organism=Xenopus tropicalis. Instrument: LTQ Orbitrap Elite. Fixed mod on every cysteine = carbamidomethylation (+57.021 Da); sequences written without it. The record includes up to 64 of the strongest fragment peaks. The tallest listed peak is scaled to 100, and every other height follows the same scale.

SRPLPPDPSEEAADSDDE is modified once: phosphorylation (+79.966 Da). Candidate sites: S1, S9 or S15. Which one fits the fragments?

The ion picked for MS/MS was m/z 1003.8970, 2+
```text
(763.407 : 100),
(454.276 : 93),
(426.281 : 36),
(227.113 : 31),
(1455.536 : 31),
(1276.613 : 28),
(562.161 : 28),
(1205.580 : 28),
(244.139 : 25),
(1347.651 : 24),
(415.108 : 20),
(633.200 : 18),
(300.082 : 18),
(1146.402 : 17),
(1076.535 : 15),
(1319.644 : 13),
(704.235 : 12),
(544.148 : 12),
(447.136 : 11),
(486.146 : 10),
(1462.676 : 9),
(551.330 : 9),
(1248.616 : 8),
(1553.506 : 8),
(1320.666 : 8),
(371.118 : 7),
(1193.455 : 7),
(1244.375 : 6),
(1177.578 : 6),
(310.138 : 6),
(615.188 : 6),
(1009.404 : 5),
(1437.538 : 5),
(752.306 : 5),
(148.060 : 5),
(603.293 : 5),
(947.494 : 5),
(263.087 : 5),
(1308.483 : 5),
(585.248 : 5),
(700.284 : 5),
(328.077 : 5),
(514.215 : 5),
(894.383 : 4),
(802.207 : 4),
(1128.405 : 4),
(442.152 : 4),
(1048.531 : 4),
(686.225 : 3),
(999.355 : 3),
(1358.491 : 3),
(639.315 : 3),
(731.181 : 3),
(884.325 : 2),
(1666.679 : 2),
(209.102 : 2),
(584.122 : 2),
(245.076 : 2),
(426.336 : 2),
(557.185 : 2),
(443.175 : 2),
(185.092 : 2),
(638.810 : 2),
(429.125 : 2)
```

S15 accounts for b11 at 1205.580, b12 at 1276.613 and b13 at 1347.651, which S9 cannot do. S15 fits b4 at 454.276, b7 at 763.407 and b12 at 1276.613; the alternative, S1, fails to. The modification resides on S15; written in full, SRPLPPDPSEEAADS[Phospho]DDE.

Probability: 99%
Annotation: y1 at 148.060; int PS at 185.092; b2-NH3 at 227.113; b2 at 244.139; y2-H2O at 245.076; y2 at 263.087; int PPD at 310.138; a4 at 426.281; int PSEE at 443.175; y4-H3PO4 at 447.136; b4 at 454.276; int PSEEA at 514.215; b5 at 551.330; y5-H3PO4 at 562.161; int PSEEAA at 585.248; b11++ at 603.293; y6-H3PO4 at 633.200; b12++ at 638.810; b12++ isotope at 639.315; y7-H3PO4 at 704.235; y6 at 731.181; b7 at 763.407; y7 at 802.207; b9 at 947.494; a10 at 1048.531; b10 at 1076.535; y11-H3PO4 at 1146.402; a11 at 1177.578; b11 at 1205.580; y11 at 1244.375; a12 at 1248.616; b12 at 1276.613; a13 at 1319.644; a13 isotope at 1320.666; b13 at 1347.651; y13-H3PO4 at 1358.491; y14-H3PO4 at 1455.536; b14 at 1462.676; y14 at 1553.506